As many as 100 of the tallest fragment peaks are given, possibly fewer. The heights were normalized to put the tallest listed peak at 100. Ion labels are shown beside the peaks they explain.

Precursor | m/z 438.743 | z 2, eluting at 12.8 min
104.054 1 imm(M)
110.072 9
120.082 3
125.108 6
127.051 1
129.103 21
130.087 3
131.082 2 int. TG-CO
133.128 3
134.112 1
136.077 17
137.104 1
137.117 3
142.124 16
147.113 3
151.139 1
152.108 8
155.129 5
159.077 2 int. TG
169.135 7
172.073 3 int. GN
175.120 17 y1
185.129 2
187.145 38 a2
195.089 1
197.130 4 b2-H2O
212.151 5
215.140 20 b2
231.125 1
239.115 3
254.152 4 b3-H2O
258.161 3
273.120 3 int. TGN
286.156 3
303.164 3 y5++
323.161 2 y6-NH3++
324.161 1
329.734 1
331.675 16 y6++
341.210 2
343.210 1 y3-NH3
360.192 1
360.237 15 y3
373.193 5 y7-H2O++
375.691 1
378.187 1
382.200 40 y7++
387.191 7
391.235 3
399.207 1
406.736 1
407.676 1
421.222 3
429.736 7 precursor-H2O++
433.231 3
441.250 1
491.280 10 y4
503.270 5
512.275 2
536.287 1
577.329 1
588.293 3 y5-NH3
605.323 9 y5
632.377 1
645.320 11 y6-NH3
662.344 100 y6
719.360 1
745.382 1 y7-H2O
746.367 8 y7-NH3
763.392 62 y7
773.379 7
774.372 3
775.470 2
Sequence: LTGNMGKR
Chance of being right: 0.99
Formula: C35H65N13O11S | Calculated mass: 875.4647 Da | Matched intensity: 68% | Stretches of unproven order: G6-K7

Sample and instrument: Taxonomy: Homo sapiens. Experimental condition: extract: whole proteome; method: triplex SILAC (light/medium/heavy), basic reversed-phase fractionation, Q Exactive; silac mix: light DMSO, medium lenalidomide 1 uM, heavy lenalidomide 10 uM; fraction: 19. The digestion used trypsin. Method used for fragmentation: HCD.